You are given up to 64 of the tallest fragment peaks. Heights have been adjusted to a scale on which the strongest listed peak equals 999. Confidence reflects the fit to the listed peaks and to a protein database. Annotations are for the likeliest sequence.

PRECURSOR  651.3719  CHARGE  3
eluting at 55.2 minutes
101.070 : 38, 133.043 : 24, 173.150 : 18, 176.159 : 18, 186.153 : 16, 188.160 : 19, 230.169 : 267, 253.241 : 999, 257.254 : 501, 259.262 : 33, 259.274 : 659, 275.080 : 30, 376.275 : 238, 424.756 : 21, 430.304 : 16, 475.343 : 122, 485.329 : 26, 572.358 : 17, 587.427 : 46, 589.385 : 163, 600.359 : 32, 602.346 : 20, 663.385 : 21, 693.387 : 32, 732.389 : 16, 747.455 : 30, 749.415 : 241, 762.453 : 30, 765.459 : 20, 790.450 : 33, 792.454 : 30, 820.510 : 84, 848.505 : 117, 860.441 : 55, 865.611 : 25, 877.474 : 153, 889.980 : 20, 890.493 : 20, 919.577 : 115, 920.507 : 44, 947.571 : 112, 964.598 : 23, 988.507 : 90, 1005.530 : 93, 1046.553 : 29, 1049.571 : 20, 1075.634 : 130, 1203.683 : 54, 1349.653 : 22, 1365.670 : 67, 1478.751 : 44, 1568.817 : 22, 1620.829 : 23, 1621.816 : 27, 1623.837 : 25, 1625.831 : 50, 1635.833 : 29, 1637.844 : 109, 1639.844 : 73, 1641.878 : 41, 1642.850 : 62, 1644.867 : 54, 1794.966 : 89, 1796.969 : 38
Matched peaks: 376.275 y1 +K[+229.1629], 475.343 y2 +V, 589.385 y3 +N, 749.415 y4 +C[+57.0215], 877.474 y5 +Q, 1005.530 y6 +Q, 1365.670 y9 +C[+57.0215]TV, 587.427 b1 +[+229.1629]-K[+229.1629], 747.455 b2 +C[+57.0215], 848.505 b3 +T, 424.756 b3 2+, 947.571 b4 +V, 1075.634 b5 +Q, 1203.683 b6 +Q, 602.346 b6 2+, 572.358 y3-NH3, 732.389 y4-NH3, 860.441 y5-NH3, 988.507 y6-NH3, 820.510 a3, 919.577 a4, 101.070 Q immonium, 133.043 C(cam) immonium, 230.169 whole tag
Interpretation: [+229.1629]-K[+229.1629]C[+57.0215]TVQQC[+57.0215]NVK[+229.1629] (prob. 99%)
PTMs: a TMT 6/10/11-plex tag on the N-terminus, a TMT 6/10/11-plex tag on K1, carbamidomethylation on C2, carbamidomethylation on C7 and a TMT 6/10/11-plex tag on K10
Elemental formula: C74[13C]12H149N20[15N]3O23S2
Calculated monoisotopic mass: 1951.0952 Da
Error: -0.7 ppm
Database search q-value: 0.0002
Protein match: Uncharacterized protein (MGAL_10B061575, A0A8B6EA84)
Position in protein: 242-251
Taxon: Mytilus galloprovincialis
Residues the ladder does not order: none

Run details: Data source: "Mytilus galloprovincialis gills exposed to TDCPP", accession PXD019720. The material is from Mytilus galloprovincialis. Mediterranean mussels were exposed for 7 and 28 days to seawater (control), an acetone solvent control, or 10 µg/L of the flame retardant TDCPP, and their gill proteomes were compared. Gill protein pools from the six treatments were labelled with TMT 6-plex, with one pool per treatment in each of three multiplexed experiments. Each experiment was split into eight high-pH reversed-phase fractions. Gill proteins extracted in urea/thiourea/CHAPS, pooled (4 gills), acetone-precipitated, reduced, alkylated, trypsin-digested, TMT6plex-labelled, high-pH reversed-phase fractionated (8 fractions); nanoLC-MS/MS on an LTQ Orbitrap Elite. Sample conditions: run type: fraction series; material: gills; mixed conditions: control, solvent control (acetone) and TDCPP 10 µg/L at 7 and 28 days; extract: high pH reversed-phase peptide fraction; fraction: fraction 7. Proteolytic enzyme: trypsin. Source instrument: LTQ Orbitrap Elite.